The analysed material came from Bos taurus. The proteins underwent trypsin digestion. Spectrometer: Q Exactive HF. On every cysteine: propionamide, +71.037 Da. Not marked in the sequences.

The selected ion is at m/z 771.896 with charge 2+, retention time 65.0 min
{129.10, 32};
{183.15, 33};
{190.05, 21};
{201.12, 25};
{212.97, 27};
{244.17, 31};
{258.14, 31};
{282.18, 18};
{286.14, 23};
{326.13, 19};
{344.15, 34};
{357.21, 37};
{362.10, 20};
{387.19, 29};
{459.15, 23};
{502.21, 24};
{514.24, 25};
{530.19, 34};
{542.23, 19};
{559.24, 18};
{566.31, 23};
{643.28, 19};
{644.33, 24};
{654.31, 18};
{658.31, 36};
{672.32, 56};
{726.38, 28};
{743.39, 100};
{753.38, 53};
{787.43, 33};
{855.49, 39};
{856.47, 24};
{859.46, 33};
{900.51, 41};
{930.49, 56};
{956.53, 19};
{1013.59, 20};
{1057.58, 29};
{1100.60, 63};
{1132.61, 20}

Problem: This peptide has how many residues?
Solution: It contains 14 residues.

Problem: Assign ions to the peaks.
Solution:
244.17: y2 +PK
787.43: y7
900.51: y8 +I
1013.59: y9 +I
190.05: b1 +(ac)-M(ox)
362.10: b3 +DG
459.15: b4 +P
530.19: b5 +A
643.28: b6 +I
129.10: y1-H2O

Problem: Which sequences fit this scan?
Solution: (ac)-M(ox)DGPAIITQVTNPK, near certain, 99%
Another precursor seems to contribute: GSLNITTPGVQIWR, 2+, precursor 771.42. Ions: b3 258.14, y7 855.49, y8 956.53, y9 1057.58